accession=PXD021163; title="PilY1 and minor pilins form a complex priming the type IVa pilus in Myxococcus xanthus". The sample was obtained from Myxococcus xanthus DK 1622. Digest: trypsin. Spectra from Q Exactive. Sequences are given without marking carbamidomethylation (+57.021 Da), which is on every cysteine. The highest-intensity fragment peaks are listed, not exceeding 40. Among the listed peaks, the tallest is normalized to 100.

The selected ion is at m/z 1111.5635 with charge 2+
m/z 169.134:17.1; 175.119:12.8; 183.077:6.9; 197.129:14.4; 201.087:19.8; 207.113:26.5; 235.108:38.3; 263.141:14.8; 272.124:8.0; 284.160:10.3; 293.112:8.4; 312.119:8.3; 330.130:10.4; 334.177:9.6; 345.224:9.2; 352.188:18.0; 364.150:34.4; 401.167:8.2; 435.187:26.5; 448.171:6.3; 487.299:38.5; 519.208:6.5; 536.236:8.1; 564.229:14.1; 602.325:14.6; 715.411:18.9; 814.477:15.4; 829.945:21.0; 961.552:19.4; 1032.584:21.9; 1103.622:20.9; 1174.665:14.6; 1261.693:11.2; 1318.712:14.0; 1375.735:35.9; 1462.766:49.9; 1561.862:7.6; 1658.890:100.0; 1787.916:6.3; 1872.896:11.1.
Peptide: AYEAEPVSGGSAAAFVLDAAAVR
Reliability: 99%
PTMs: none; Calculated mass: 2221.1015 Da; Error: +4.9 ppm; Protein's organism: Myxococcus xanthus; Precursor neutral mass: 2221.112 Da
Peak annotations: 169.134: internal-PV-CO; 175.119: y1; 183.077: internal-EA-H2O; 197.129: internal-PV; 201.087: internal-EA; 207.113: a2; 235.108: b2; 284.160: internal-PVS; 293.112: internal-YE; 312.119: internal-EAE-H2O; 330.130: internal-EAE; 345.224: y3; 364.150: b3; 435.187: b4; 487.299: y5; 536.236: a5; 564.229: b5; 602.325: y6; 715.411: y7; 814.477: y8; 829.945: y18++; 961.552: y9; 1032.584: y10; 1103.622: y11; 1174.665: y12; 1261.693: y13; 1318.712: y14; 1375.735: y15; 1462.766: y16; 1658.890: y18; 1787.916: y19